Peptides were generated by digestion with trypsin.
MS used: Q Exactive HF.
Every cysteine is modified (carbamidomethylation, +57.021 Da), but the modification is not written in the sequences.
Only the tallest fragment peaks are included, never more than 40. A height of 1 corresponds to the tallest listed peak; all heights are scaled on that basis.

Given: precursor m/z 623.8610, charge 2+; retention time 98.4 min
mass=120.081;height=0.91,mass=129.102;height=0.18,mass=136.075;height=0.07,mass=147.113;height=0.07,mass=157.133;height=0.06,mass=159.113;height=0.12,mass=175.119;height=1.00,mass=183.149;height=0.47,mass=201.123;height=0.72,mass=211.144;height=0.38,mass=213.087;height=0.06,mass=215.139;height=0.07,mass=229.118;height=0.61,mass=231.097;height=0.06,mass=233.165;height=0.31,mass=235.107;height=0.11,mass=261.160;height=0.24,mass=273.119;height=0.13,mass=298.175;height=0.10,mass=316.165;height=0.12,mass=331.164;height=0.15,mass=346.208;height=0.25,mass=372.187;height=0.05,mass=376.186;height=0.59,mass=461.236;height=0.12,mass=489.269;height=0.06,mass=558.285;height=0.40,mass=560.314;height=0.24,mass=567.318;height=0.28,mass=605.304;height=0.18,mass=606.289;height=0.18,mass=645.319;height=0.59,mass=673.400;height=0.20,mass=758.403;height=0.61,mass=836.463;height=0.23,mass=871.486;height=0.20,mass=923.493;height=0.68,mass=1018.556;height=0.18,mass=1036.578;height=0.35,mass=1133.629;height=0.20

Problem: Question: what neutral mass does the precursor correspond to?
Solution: Computed: 1245.707 Da. Method: (m/z − 1.00728) × 2.

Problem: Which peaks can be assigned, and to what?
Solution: 175.119 (y1); 560.314 (y5); 673.400 (y6); 836.463 (y7); 923.493 (y8); 1036.578 (y9); 1133.629 (y10); 567.318 (y10++); 211.144 (b2); 183.149 (a2); 298.175 (int PLS); 461.236 (int PLSY); 136.075 (Imm-Y)

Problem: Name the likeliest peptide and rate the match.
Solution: IPLSYLSQIGR
Probability correct: 99%